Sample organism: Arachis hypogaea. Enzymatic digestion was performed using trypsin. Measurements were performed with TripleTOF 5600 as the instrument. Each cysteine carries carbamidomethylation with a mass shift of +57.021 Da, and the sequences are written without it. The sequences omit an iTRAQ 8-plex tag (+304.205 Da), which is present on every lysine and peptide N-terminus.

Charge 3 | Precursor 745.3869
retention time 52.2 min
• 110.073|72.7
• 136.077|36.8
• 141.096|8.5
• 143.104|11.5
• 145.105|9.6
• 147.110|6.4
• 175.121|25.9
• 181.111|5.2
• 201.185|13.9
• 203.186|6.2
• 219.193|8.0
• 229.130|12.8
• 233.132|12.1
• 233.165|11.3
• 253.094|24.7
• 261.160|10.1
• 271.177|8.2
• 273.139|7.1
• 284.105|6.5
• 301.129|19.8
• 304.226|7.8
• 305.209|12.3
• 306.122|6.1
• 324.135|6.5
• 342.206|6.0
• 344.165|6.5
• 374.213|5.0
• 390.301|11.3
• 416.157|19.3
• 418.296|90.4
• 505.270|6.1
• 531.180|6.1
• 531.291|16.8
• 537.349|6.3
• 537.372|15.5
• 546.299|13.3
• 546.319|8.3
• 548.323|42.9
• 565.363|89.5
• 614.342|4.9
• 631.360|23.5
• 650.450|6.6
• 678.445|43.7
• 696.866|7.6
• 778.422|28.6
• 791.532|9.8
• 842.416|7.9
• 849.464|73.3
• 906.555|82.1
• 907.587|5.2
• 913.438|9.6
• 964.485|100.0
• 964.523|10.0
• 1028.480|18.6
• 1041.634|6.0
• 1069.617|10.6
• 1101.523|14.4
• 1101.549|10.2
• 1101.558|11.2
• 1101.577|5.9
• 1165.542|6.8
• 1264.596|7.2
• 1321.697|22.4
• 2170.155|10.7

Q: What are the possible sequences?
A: LFILDYHDAFM(ox)PYLR
Confidence: very high
Not ruled out: nothing close

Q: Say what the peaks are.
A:
ion	m/z
y1	175.121
y4	548.323
y6	842.416
y8	1028.480
y9	1165.542
b1	418.296
b2	565.363
b3	678.445
b4	791.532
b5	906.555
b6	1069.617
b8	1321.697
b9++	696.866
y2-NH3	271.177
y4-NH3	531.291
y6-CH4SO	778.422
y8-CH4SO	964.485
y9-CH4SO	1101.549
y10-CH4SO	1264.596
a1	390.301
a2	537.372
a3	650.450
int. FI-CO	233.165
int. FI	261.160
int. YH	301.129
int. DYH	416.157
int. DYHD	531.180
immonium H	110.073
immonium Y	136.077
tag ion	305.209

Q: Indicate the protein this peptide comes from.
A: Lipoxygenase (Ahy_A09g045487, A0A445BMH5), residues 433 to 447 (other genes whose proteins hold it: 4).

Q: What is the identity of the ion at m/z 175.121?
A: The peak at m/z 175.121 belongs to y1, i.e. the last residue (R), charge 1+.

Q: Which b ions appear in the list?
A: b1, b2, b3, b4, b5, b6, b8 and b9.

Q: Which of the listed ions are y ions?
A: y1, y4, y6, y8 and y9.